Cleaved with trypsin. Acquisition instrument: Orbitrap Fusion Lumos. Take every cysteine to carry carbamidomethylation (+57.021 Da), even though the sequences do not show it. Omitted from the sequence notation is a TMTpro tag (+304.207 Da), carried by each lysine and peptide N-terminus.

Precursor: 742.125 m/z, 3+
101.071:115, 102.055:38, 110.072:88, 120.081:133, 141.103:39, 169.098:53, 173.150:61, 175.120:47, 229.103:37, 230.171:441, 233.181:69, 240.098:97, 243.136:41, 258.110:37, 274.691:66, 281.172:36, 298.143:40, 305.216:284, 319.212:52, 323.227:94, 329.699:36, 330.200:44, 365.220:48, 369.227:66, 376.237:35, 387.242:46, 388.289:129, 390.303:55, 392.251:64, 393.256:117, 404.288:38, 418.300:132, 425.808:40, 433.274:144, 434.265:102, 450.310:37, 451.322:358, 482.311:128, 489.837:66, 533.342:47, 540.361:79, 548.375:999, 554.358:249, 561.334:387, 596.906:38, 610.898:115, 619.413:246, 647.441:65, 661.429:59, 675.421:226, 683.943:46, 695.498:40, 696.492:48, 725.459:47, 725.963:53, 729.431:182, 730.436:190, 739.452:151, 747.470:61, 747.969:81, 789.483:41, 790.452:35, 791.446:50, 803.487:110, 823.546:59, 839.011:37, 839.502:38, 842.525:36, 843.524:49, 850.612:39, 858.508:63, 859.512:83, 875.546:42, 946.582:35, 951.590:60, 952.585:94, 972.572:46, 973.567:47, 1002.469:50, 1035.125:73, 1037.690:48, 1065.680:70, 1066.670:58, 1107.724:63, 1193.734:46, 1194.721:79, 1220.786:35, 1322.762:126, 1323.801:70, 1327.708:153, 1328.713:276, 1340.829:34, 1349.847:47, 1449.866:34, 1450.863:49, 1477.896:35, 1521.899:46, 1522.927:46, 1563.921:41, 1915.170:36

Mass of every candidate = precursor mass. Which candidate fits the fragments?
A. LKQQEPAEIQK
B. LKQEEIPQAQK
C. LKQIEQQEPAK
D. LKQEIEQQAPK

Option: D; peptide: LKQEIEQQAPK. Counting the matched b and y ions gives 5 for A, 9 for B, 9 for C and 19 for D.

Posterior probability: 99%
Peaks accounted for:
ion	m/z
immonium Q	101.071
immonium E	102.055
y(2) 2+	274.691
tag ion	305.216
a(1)	390.303
b(1)	418.300
b(2) 2+	425.808
y(1)	451.322
b(3) 2+	489.837
y(2)	548.375
b(4) 2+	554.358
b(5) 2+	610.898
y(3)	619.413
b(6) 2+	675.421
y(4)-NH3	730.436
b(7) 2+	739.452
y(4)	747.470
b(8) 2+	803.487
b(9) 2+	839.011
b(2)	850.612
y(5)-NH3	858.508
y(5)	875.546
b(4)	1107.724
b(5)	1220.786
b(6)	1349.847
b(7)	1477.896